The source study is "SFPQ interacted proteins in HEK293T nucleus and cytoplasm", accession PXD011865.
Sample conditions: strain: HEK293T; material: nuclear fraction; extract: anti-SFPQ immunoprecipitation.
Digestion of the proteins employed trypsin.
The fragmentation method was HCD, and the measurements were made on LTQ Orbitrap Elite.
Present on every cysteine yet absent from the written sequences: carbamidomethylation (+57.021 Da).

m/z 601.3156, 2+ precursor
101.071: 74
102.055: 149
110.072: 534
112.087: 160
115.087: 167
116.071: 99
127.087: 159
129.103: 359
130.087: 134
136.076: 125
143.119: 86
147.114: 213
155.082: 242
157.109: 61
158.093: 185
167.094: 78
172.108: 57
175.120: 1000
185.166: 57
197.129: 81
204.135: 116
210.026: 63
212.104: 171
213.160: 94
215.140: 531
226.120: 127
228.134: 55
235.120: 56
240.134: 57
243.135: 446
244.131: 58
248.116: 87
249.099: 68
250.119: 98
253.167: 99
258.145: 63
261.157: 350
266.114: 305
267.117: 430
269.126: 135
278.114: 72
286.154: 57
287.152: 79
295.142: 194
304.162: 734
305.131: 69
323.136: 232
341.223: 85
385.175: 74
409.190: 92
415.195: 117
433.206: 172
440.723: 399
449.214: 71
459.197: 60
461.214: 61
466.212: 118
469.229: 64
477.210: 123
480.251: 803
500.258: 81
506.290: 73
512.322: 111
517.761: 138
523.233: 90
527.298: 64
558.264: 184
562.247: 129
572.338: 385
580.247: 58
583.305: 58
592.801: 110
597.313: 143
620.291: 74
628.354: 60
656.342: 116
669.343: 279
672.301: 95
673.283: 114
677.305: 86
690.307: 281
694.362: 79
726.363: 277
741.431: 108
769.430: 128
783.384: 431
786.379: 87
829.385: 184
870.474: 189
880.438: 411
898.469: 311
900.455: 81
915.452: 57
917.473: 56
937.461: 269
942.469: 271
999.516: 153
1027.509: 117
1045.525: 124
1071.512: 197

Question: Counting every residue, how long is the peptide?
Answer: 9 residues in total.

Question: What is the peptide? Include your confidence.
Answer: LELRQEEER
Estimated probability: 99%

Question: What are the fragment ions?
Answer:
* 101.071 = imm. Q
* 102.055 = imm. E
* 112.087 = imm. R-NH3
* 157.109 = y1-H2O
* 158.093 = y1-NH3
* 175.120 = y1
* 215.140 = a2
* 243.135 = b2
* 286.154 = y2-H2O
* 304.162 = y2
* 415.195 = y3-H2O
* 433.206 = y3
* 480.251 = y7^2+
* 512.322 = b4
* 527.298 = ELRQ internal
* 562.247 = y4
* 592.801 = prec-NH3^2+
* 672.301 = y5-H2O
* 673.283 = y5-NH3
* 690.307 = y5
* 741.431 = a6
* 769.430 = b6
* 829.385 = y6-NH3
* 870.474 = a7
* 898.469 = b7
* 942.469 = y7-NH3
* 999.516 = a8
* 1027.509 = b8
* 1071.512 = y8-NH3

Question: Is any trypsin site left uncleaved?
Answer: Missed cleavage count: 1; located after R4.

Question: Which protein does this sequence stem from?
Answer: Non-POU domain-containing octamer-binding protein (NONO, Q15233), residues 340 to 348.